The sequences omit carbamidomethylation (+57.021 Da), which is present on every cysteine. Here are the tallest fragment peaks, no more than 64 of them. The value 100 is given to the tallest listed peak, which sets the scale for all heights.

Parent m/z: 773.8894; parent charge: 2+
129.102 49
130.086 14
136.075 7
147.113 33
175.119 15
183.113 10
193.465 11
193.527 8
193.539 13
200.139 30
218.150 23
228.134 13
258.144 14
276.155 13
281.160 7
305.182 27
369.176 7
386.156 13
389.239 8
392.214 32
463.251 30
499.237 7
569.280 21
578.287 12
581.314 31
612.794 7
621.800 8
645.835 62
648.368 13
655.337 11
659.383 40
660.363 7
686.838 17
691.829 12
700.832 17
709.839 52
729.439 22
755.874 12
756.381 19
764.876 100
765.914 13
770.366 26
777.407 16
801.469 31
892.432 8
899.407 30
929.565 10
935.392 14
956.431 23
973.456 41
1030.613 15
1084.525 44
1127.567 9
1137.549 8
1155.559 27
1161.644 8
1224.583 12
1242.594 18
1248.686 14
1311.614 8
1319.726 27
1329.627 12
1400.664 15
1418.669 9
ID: (+27.99)-LDELRDEGKASSAK
Posterior probability: 90%
Theoretical neutral mass: 1545.7635 Da | Explained intensity: 63% | Cleavages seen: 12 of 13 | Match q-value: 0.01 | Protein's organism: Homo sapiens | Neutral mass: 1545.764 Da | Stretches of unproven order: L1-D2
Peak identities: 129.102 [y1-18]; 130.086 [y1-17]; 147.113 [y1]; 200.139 [y2-18]; 218.150 [y2]; 305.182 [y3]; 386.156 [b3]; 392.214 [y4]; 463.251 [y5]; 499.237 [b4]; 569.280 [b10-18^2]; 578.287 [b10^2]; 581.314 [y11^2]; 612.794 [b11-18^2]; 621.800 [b11^2]; 645.835 [y12^2]; 648.368 [y7]; 655.337 [b5]; 691.829 [b13-18^2]; 700.832 [b13^2]; 764.876 [prec-18^2]; 770.366 [b6]; 777.407 [y8]; 892.432 [y9]; 899.407 [b7]; 956.431 [b8]; 1084.525 [b9]; 1127.567 [a10]; 1137.549 [b10-18]; 1155.559 [b10]; 1224.583 [b11-18]; 1242.594 [b11]; 1311.614 [b12-18]; 1329.627 [b12]; 1400.664 [b13]

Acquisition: Sample source (organism): Homo sapiens. Digest: trypsin. The mass spectrometer used was Q Exactive, with HCD as the fragmentation method.